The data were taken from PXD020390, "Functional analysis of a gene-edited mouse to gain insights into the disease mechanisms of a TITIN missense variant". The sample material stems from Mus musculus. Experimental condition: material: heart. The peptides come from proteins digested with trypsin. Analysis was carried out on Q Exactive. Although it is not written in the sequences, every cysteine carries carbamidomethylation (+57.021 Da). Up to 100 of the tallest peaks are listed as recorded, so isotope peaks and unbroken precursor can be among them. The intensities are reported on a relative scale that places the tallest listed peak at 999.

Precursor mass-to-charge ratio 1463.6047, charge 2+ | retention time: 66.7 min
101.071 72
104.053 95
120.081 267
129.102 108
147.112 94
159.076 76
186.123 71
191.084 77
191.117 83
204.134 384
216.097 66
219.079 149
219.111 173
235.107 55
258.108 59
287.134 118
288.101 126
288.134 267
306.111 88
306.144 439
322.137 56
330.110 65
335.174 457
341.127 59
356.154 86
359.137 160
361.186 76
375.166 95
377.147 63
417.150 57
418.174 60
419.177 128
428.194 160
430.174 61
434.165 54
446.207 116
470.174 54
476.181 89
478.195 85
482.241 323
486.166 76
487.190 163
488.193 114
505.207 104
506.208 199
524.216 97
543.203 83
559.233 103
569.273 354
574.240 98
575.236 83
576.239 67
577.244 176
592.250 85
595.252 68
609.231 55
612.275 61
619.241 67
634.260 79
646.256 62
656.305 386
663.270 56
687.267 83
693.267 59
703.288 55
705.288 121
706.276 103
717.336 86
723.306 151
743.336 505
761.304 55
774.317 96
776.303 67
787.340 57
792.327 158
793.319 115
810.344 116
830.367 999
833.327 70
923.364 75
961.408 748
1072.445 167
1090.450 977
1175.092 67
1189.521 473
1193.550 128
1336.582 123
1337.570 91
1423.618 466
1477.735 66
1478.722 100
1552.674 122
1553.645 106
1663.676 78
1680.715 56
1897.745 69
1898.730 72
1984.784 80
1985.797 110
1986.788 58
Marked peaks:
101.07 → Q immonium
104.05 → M immonium
120.08 → F immonium
129.10 → y1-H2O
147.11 → y1
159.08 → internal AS
186.12 → y2-H2O
191.08 → internal SM-CO
191.12 → a2
204.13 → y2
216.10 → internal QS
219.08 → internal SM
219.11 → b2
235.11 → internal SF
258.11 → internal QE
287.13 → internal SAQ
288.10 → internal SMS-H2O
288.13 → b3-H2O
306.11 → internal SMS
306.14 → b3
322.14 → internal SSF
335.17 → y3
377.15 → internal ASMS
418.17 → internal MSAQ
419.18 → b4-H2O
476.18 → internal SMQE
482.24 → y4
506.21 → b5-H2O
524.22 → b5
569.27 → y5
577.24 → b6-H2O
595.25 → b6
656.31 → y6
723.31 → b7
743.34 → y7
792.33 → b8-H2O
793.32 → b8-NH3
810.34 → b8
830.37 → y8
923.36 → b9-H2O
961.41 → y9
1072.45 → y10-H2O
1090.45 → y10
1189.52 → y11
1336.58 → y12
1423.62 → y13
1680.72 → y15
Best hit: FASMSAQSMSSMQESFVEMSSSSFMGK
Confidence: very strong
Monoisotopic mass: 2925.1999 Da
Precursor error: -1.7 ppm
Intensity explained: 70%
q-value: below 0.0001
Neutral mass: 2925.195 Da